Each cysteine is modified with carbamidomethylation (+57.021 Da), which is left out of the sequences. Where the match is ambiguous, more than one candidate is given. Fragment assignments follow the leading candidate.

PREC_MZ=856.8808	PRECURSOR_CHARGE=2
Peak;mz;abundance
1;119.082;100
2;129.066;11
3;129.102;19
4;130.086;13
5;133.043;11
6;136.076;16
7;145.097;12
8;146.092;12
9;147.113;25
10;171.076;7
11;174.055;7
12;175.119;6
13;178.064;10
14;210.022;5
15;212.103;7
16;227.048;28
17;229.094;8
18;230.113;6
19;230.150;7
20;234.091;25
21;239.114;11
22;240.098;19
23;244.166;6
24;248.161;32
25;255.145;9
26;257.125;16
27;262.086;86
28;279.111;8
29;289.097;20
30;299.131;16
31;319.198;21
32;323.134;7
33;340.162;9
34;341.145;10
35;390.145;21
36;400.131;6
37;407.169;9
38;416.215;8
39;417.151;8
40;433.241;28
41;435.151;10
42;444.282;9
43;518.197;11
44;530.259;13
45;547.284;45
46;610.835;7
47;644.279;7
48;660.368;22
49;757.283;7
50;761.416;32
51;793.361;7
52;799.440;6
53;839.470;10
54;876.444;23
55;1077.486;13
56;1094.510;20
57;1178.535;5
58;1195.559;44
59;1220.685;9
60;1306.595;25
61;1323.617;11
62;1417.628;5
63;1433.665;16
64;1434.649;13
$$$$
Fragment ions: 129.10 = y1-H2O, 130.09 = y1-NH3, 133.04 = imm(C(cam)), 147.11 = y1, 212.10 = int. QT-H2O, 229.09 = int. NN, 230.11 = int. QT, 230.15 = y2-H2O, 234.09 = a2, 248.16 = y2, 257.13 = int. QQ, 262.09 = b2, 289.10 = int. CQ, 319.20 = y3, 390.15 = b3, 416.22 = y4-NH3, 433.24 = y4, 435.15 = int. TW(diox)D, 530.26 = y5-NH3, 547.28 = y5, 660.37 = y6, 761.42 = y7, 876.44 = y8, 1077.49 = y9-NH3, 1094.51 = y9, 1178.54 = y10-NH3, 1195.56 = y10, 1306.60 = y11-NH3, 1323.62 = y11, 1433.67 = y12-H2O, 1434.65 = y12-NH3
Likeliest peptide: TCQQTW(diox)DTLNNATK
Estimated confidence: 90%
Close rivals: -
Modified residues: dioxidation on W6
Chemical formula: C69H109N21O28S
Theoretical neutral mass: 1711.7472 Da
Mass error: -0.1 ppm
Intensity explained: 61%
Backbone bonds with an ion: 12 of 13
Precursor neutral mass: 1711.747 Da

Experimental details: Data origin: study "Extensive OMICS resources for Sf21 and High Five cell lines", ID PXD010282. Species in the dataset: Spodoptera frugiperda and Trichoplusia ni. Conditions of this sample: strain: Sf21; material: cells; extract: tryptic peptides, high pH reversed-phase prefractionated; method: MaxQuant Andromeda peak list, HCD FTMS. For digestion, trypsin was used. Charge deconvolution was applied to those fragments whose charge was readable.